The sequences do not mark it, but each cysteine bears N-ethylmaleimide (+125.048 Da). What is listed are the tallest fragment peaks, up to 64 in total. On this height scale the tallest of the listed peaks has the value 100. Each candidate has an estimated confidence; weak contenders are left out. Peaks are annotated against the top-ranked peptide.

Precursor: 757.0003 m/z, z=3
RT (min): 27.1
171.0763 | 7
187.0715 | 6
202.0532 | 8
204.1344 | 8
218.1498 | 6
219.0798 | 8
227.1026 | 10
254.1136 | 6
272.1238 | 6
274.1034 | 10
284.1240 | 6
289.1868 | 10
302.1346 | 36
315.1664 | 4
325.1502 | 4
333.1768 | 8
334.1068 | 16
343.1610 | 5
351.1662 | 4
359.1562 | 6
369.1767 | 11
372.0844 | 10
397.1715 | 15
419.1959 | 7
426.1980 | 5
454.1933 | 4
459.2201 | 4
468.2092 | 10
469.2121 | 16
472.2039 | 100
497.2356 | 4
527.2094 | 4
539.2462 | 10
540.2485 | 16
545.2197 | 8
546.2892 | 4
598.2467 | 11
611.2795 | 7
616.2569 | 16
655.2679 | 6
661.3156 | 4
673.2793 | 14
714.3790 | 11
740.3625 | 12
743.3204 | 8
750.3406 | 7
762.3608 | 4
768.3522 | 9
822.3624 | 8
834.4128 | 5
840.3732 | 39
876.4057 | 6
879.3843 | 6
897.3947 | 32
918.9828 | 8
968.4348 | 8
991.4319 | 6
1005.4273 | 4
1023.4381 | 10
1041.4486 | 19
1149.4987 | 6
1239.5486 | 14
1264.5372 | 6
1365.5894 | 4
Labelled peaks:
204.1344: y(2)
333.1768: y(3)
546.2892: y(5)
661.3156: y(6)
762.3608: y(7)
876.4057: y(8)
991.4319: y(9)
1149.4987: y(11)
219.0798: b(2)
334.1068: b(3)
315.1664: y(3)-18
Likeliest peptide: AM[Oxidation]DISEK[GG]TNGTDNTDNVEGK - good, 90%
Mods: oxidation on M2 and a diglycine remnant of ubiquitin on K7; Elemental formula: C88H145N27O41S; Theoretical neutral mass: 2267.9812 Da; Bonds covered: 10 of 19; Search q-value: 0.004; Organism: Caenorhabditis elegans; Observed mass: 2267.979 Da

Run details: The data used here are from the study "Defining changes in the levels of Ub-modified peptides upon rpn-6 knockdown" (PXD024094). Sample origin: Caenorhabditis elegans. Study of how proteasome loss changes ubiquitinated peptides in young adult Caenorhabditis elegans. Day-5 adult worms were fed control vector RNAi or rpn-6 RNAi, and diGly-modified peptides were enriched and quantified label-free. Sample conditions: material: whole worms; genotype: wild type; time: day 5 of adulthood; extract: diGly (K-ε-GG) peptide enrichment; treatment: vector RNAi (control). Proteolysis: trypsin. Which instrument and fragmentation? Q Exactive HF and HCD.